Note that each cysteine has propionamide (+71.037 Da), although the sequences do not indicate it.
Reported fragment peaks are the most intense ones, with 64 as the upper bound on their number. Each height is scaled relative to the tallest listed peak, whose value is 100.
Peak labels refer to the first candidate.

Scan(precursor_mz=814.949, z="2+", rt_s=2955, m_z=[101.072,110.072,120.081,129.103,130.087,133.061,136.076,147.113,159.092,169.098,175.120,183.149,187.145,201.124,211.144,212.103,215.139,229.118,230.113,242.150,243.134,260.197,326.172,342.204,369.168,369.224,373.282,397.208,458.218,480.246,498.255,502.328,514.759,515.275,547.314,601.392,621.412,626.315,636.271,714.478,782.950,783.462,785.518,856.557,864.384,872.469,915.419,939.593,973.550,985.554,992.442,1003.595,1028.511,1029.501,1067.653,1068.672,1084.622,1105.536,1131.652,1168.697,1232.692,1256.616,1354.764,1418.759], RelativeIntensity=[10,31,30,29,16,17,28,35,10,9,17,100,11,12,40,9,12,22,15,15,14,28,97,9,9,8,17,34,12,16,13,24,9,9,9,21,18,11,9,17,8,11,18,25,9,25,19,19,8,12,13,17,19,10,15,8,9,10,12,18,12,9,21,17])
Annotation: 147.113 y1+ +K, 260.197 y2+ +L, 373.282 y3+ +L, 502.328 y4+ +E, 601.392 y5+ +V, 714.478 y6+ +L, 785.518 y7+ +A, 856.557 y8+ +A, 1003.595 y9+ +M(ox), 1131.652 y10+ +Q, 1232.692 y11+ +T, 1418.759 y13+ +DA, 211.144 b2+ +PL, 326.172 b3+ +D, 397.208 b4+ +A, 498.255 b5+ +T, 626.315 b6+ +Q, 915.419 b9+ +M(ox)AA, 1028.511 b10+ +L, 1256.616 b12+ +VE, 129.103 y1-H2O+, 130.087 y1-NH3+, 939.593 y9-CH4SO+, 1067.653 y10-CH4SO+, 1168.697 y11-CH4SO+, 1354.764 y13-CH4SO+, 480.246 b5-H2O+, 183.149 a2+, 782.950 p-CH4SO++, 201.124 LD-CO internal, 212.103 TQ-H2O internal, 215.139 EL-CO internal, 229.118 LD internal, 230.113 TQ internal, 243.134 EL internal, 342.204 LVE internal, 101.072 immonium Q
Top hit: PLDATQM(ox)AALVELLK (confidence 99%)
Mods: oxidation on M7
Formula: C72H125N17O23S
Matched intensity: 69%
Bond coverage: 13 of 14
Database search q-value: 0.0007
Stretches of unproven order: P1-L2

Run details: Enzyme used for proteolysis: trypsin. Tandem mass spectra were obtained on Q Exactive.